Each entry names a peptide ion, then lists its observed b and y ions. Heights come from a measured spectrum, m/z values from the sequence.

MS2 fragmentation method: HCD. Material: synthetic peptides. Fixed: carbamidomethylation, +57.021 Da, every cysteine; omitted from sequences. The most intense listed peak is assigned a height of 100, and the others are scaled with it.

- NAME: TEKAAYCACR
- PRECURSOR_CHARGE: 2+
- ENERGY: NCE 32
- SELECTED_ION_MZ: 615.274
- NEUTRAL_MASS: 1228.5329
M/Z	Intensity (%)	Annotation
175.119	5.0	y1+
231.098	12.0	b2+
359.193	11.0	b3+
430.230	17.0	b4+
500.229	62.0	y8++
501.267	11.0	b5+
566.217	17.0	y4+
729.281	41.0	y5+
800.318	72.0	y6+
871.355	100.0	y7+
999.450	25.0	y8+

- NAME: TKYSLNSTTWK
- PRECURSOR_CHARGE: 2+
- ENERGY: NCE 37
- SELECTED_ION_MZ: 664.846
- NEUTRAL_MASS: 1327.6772
M/Z	Intensity (%)	Annotation
147.113	94.0	y1+
230.150	100.0	b2+
333.192	67.0	y2+
393.213	59.0	b3+
434.240	50.0	y3+
535.287	26.0	y4+
622.320	40.0	y5+
736.362	51.0	y6+
849.446	40.0	y7+
936.479	96.0	y8+
1099.542	88.0	y9+

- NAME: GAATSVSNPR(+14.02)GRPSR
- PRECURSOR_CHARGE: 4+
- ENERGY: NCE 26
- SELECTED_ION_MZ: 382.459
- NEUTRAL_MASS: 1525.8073
M/Z	Intensity (%)	Annotation
129.066	18.0	b2+
175.119	2.0	y1+
200.103	6.0	b3+
301.151	2.0	b4+
347.528	6.0	y9+++
359.204	2.0	y3+
380.551	16.0	y10+++
409.562	85.0	y11+++
420.252	2.0	y7++
422.562	2.0	b13+++
443.244	100.0	y12+++
466.924	71.0	y13+++
477.273	1.0	y8++
520.789	10.0	y9++
570.323	9.0	y10++
613.839	27.0	y11++
664.363	6.0	y12++

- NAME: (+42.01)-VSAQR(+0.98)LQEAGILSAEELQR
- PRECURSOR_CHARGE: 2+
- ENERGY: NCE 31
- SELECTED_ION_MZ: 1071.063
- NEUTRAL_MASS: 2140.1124
M/Z	Intensity (%)	Annotation
175.119	20.0	y1+
229.118	9.0	b2+
300.155	13.0	b3+
303.178	12.0	y2+
416.262	10.0	y3+
545.304	15.0	y4+
698.383	19.0	b6+
745.384	17.0	y6+
832.416	72.0	y7+
945.500	69.0	y8+
1115.605	100.0	y10+
1186.643	73.0	y11+
1315.685	25.0	y12+
1443.744	53.0	y13+
1556.828	18.0	y14+

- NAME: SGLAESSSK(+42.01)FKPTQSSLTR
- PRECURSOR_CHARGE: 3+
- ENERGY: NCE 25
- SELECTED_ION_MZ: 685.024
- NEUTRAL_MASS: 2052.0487
M/Z	Intensity (%)	Annotation
145.061	1.0	b2+
258.145	25.0	b3+
276.167	1.0	y2+
329.182	11.0	b4+
445.241	6.0	y8++
458.225	6.0	b5+
509.288	4.0	y9++
545.257	2.0	b6+
563.315	1.0	y5+
582.822	5.0	y10++
631.325	2.0	b12++
632.289	1.0	b7+
667.875	5.0	y11++
691.373	1.0	y6+
711.391	11.0	y12++
754.907	24.0	y13++
798.423	67.0	y14++
862.944	77.0	y15++
889.474	22.0	y8+
898.463	100.0	y16++
955.005	4.0	y17++
1036.495	2.0	b10+

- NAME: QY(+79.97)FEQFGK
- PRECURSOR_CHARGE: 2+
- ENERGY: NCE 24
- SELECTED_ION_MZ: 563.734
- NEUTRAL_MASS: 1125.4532
M/Z	Intensity (%)	Annotation
147.113	16.0	y1+
204.134	81.0	y2+
351.203	100.0	y3+
372.096	17.0	b2+
378.190	1.0	y6++
479.261	55.0	y4+
519.164	4.0	b3+
608.304	34.0	y5+
648.207	19.0	b4+
755.372	54.0	y6+
776.265	6.0	b5+
923.333	5.0	b6+
980.355	4.0	b7+
998.402	16.0	y7+

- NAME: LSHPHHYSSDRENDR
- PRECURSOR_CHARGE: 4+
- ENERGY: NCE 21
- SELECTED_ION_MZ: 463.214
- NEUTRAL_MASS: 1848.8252
M/Z	Intensity (%)	Annotation
175.119	4.0	y1+
201.123	8.0	b2+
338.182	15.0	b3+
345.170	7.0	y5++
355.180	9.0	b6++
381.167	2.0	y9+++
426.853	38.0	y10+++
436.712	4.0	b7++
446.199	2.0	y7++
472.540	7.0	y11+++
489.715	20.0	y8++
504.891	100.0	y12+++
550.577	50.0	y13+++
559.245	8.0	b14+++
571.247	29.0	y9++
572.294	10.0	b5+
579.588	53.0	y14+++
581.257	3.0	b10++
639.777	12.0	y10++
708.306	7.0	y11++
756.832	12.0	y12++

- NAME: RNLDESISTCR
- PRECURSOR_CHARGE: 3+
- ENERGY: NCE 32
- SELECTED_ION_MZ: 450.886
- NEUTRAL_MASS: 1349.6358
M/Z	Intensity (%)	Annotation
175.119	19.0	y1+
250.135	1.0	b4++
271.151	4.0	b2+
335.150	8.0	y2+
384.235	7.0	b3+
436.197	16.0	y3+
499.262	34.0	b4+
523.229	100.0	y4+
628.305	30.0	b5+
636.313	15.0	y5+
715.337	44.0	b6+
723.345	7.0	y6+
828.421	3.0	b7+
852.388	1.0	y7+

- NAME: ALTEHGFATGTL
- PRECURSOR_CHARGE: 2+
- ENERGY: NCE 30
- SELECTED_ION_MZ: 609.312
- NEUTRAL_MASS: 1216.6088
M/Z	Intensity (%)	Annotation
132.102	93.0	y1+
185.128	40.0	b2+
233.150	70.0	y2+
286.176	9.0	b3+
290.171	17.0	y3+
391.219	13.0	y4+
414.206	4.0	b8++
462.256	6.0	y5+
464.730	10.0	b9++
493.241	10.0	b10++
543.764	22.0	b11++
552.278	25.0	b5+
609.324	77.0	y6+
756.367	56.0	b7+
803.405	7.0	y8+
827.405	100.0	b8+
928.452	44.0	b9+
985.474	73.0	b10+
1033.495	25.0	y10+
1086.521	43.0	b11+

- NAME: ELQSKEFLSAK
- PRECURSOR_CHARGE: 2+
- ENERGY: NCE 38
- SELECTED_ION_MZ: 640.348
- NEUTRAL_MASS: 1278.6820
M/Z	Intensity (%)	Annotation
147.113	100.0	y1+
218.150	72.0	y2+
243.134	23.0	b2+
305.182	98.0	y3+
371.193	13.0	b3+
411.740	4.0	y7++
418.266	36.0	y4+
458.225	3.0	b4+
488.261	2.0	b8++
519.285	6.0	y9++
565.334	38.0	y5+
575.827	8.0	y10++
586.320	2.0	b5+
694.377	34.0	y6+
715.362	12.0	b6+
822.472	19.0	y7+
862.430	5.0	b7+
909.504	45.0	y8+
975.515	1.0	b8+
1037.563	13.0	y9+

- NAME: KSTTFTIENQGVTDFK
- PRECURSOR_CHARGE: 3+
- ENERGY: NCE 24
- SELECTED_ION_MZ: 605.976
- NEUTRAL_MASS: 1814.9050
M/Z	Intensity (%)	Annotation
147.113	4.0	y1+
294.181	17.0	y2+
317.182	1.0	b3+
333.676	3.0	y6++
390.219	2.0	b7++
397.706	4.0	y7++
409.208	5.0	y3+
418.230	3.0	b4+
454.727	10.0	y8++
510.256	28.0	y4+
511.761	8.0	b9++
519.249	3.0	y9++
565.298	12.0	b5+
575.791	16.0	y10++
604.301	7.0	b11++
609.324	11.0	y5+
626.314	1.0	y11++
666.346	100.0	y6+
779.430	31.0	b7+
794.404	9.0	y7+
908.472	37.0	b8+
1022.515	6.0	b9+
1037.490	11.0	y9+
1150.574	2.0	y10+
1207.595	1.0	b11+

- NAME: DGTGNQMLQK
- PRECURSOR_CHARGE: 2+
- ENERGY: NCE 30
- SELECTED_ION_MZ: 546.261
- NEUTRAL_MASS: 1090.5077
M/Z	Intensity (%)	Annotation
147.113	72.0	y1+
173.056	20.0	b2+
274.103	18.0	b3+
275.171	41.0	y2+
331.125	2.0	b4+
381.202	2.0	y6++
388.255	41.0	y3+
445.168	5.0	b5+
460.237	11.0	y8++
488.748	1.0	y9++
519.296	39.0	y4+
573.226	6.0	b6+
647.354	27.0	y5+
704.267	5.0	b7+
761.397	38.0	y6+
817.351	5.0	b8+
818.419	100.0	y7+
919.467	11.0	y8+

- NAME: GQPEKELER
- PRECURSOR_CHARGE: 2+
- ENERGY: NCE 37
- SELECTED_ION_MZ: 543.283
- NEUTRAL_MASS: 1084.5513
M/Z	Intensity (%)	Annotation
175.119	26.0	y1+
186.087	30.0	b2+
304.162	4.0	y2+
337.695	4.0	y5++
402.217	2.0	y6++
417.246	13.0	y3+
450.743	57.0	y7++
546.288	18.0	y4+
674.383	44.0	y5+
803.426	26.0	y6+
900.479	100.0	y7+

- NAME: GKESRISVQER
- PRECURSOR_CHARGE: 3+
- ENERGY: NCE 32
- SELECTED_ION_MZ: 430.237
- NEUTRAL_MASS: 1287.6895
M/Z	Intensity (%)	Annotation
175.119	9.0	y1+
186.124	6.0	b2+
304.162	2.0	y2+
315.166	2.0	b3+
432.220	6.0	y3+
444.257	2.0	y7++
487.773	34.0	y8++
531.289	4.0	y4+
552.294	100.0	y9++
557.796	2.0	b10++
558.299	2.0	b5+
616.341	1.0	y10++
618.321	10.0	y5+
671.383	1.0	b6+
731.405	6.0	y6+